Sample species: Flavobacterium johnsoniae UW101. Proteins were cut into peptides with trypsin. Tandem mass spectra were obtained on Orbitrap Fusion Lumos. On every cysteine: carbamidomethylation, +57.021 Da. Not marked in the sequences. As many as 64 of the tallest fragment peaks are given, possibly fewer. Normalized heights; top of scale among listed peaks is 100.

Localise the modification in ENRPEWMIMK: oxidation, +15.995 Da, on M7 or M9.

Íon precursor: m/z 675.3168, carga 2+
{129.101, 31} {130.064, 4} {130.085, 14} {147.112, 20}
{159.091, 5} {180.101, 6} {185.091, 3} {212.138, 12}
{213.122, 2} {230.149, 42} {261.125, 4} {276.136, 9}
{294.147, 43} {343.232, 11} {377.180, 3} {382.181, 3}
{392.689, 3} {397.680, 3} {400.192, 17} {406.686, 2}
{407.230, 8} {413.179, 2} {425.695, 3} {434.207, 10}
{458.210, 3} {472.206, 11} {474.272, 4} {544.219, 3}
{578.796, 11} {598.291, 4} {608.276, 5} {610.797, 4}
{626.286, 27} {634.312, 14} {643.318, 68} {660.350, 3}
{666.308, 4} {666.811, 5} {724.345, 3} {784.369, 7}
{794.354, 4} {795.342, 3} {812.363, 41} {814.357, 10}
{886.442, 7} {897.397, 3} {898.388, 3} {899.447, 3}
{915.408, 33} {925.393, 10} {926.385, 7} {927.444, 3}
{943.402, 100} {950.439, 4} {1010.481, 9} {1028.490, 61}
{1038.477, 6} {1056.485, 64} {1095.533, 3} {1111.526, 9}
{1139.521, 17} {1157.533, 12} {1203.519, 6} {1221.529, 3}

So it is M9: ENRPEWMIM[+15.9949]K. With the modification on M9 there is a fit to y2 at 294.147, b7 at 943.402 and b8 at 1056.485; with it on M7 there is not.

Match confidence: 99%
Annotation: 147.11: y1, 294.15: y2, 407.23: y3, 724.35: y5, 950.44: y7, 610.80: y9^2, 400.19: b3, 626.29: b5, 812.36: b6, 406.69: b6^2, 943.40: b7, 472.21: b7^2, 1056.49: b8, 1203.52: b9, 129.10: y1-H2O, 130.09: y1-NH3, 230.15: y2-CH4SO, 276.14: y2-H2O, 343.23: y3-CH4SO, 474.27: y4-CH4SO, 660.35: y5-CH4SO, 886.44: y7-CH4SO, 578.80: y9-CH4SO^2, 382.18: b3-H2O, 608.28: b5-H2O, 794.35: b6-H2O, 795.34: b6-NH3, 397.68: b6-H2O^2, 925.39: b7-H2O, 926.39: b7-NH3, 1038.48: b8-H2O, 1139.52: b9-CH4SO, 598.29: a5, 784.37: a6, 915.41: a7, 1028.49: a8, 643.32: precursor-CH4SO^2, 666.31: precursor-H2O^2, 261.13: internal-IM[+15.9949], 413.18: internal-PEW, 544.22: internal-PEWM, 159.09: Imm-W, 666.81: precursor-H2O^2 13C